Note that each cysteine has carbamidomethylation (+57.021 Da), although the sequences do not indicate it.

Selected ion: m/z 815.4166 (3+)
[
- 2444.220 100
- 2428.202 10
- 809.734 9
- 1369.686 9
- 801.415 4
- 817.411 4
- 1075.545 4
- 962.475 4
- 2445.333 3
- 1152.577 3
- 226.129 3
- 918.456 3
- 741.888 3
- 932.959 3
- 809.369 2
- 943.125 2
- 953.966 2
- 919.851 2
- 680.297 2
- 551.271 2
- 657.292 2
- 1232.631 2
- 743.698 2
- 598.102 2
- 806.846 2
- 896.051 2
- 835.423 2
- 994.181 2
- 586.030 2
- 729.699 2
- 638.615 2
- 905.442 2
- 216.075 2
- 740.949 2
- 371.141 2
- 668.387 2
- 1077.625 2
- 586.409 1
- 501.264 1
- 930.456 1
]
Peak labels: {"y8": 962.475, "y9 +I": 1075.545, "b10": 1232.631, "b11 +H": 1369.686, "b12++ +I": 741.888, "b9-H2O++": 551.271, "b15-NH3++": 918.456, "prec-NH3+++": 809.734, "prec": 2444.220}
What it could be:
#1 (+43.01)-VVQEDRFTTIHIQELACVSR - 30%
Precursor neutral mass: 2443.228 Da

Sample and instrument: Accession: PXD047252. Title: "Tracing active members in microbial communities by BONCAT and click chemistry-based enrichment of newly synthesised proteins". The study covers Saccharomyces cerevisiae and Escherichia coli str. K-12 substr. W3110. Experimental condition: extract: newly synthesised protein eluate (amino acid-blocked streptavidin beads). Proteins were proteolysed with trypsin. Which instrument? Bruker Daltonics timsTOF series.